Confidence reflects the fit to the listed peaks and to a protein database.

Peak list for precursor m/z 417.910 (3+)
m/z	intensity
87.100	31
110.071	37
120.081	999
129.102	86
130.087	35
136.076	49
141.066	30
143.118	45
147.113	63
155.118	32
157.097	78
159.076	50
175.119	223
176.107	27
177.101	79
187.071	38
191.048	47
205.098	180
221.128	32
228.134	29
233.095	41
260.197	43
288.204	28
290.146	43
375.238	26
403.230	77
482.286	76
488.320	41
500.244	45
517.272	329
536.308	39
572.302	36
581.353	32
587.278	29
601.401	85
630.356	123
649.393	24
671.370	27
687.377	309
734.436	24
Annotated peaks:
- 175.119: y1 +R
- 288.204: y2 +L
- 482.286: y4 +GH
- 581.353: y5 +V
- 572.302: b6
- 671.370: b7 +V
- 110.071: immonium H
Assignment: KGSLADVVGHLR
Confidence: 90%
Close rivals: -
Modifications: none | Molecular formula: C54H94N18O16 | Monoisotopic mass: 1250.7095 Da | Cleavages seen: 5 of 11 | Order taken from the database: K1-D6, G9-H10
Apparently also in the isolation window: FGINLDR [z=2] - b2 205.098, y2 290.146, y3 403.230, y4 517.272, y5 630.356, y6 687.377

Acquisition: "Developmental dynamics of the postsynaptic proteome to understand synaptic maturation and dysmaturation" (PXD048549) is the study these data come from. Species listed for the study: Callithrix jacchus and Mus musculus. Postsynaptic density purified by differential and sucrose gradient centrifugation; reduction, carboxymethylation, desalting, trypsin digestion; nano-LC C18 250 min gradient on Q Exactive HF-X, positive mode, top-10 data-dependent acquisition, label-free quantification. Cleavage enzyme: trypsin. Data were collected with HCD fragmentation on Q Exactive HF-X.